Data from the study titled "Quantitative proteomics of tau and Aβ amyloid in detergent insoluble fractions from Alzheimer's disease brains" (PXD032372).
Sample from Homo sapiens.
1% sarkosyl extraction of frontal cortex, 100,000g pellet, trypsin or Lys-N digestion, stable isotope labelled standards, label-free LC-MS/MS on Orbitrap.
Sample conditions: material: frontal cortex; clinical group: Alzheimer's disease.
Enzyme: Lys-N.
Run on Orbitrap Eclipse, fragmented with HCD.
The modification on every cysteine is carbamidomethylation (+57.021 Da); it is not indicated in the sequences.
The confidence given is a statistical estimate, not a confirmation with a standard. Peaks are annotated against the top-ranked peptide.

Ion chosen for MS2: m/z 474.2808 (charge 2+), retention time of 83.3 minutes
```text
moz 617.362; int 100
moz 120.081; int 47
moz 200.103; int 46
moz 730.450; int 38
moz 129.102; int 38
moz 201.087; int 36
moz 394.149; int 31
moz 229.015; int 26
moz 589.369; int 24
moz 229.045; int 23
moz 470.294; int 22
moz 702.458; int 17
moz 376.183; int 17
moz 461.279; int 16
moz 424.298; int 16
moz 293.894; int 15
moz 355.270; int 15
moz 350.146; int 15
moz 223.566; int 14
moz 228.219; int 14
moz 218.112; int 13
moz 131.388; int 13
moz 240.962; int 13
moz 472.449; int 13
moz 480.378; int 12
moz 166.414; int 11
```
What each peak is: immonium F = 120.081, y2-H2O = 200.103, y2-NH3 = 201.087, y2 = 218.112, b3 = 355.270, IDF internal = 376.183, b4 = 470.294, a5 = 589.369, b5 = 617.362, b6 = 730.450
Proposed sequence: KLIDFLQA (very high, 98%)
Modified residues: none
Chemical formula: C45H74N10O12
Theoretical neutral mass: 946.5488 Da
Matched intensity: 56%
Bonds covered: 4 of 7
Organism: Homo sapiens
Measured neutral mass: 946.547 Da
Residues the ladder does not order: K1-I3, Q7-A8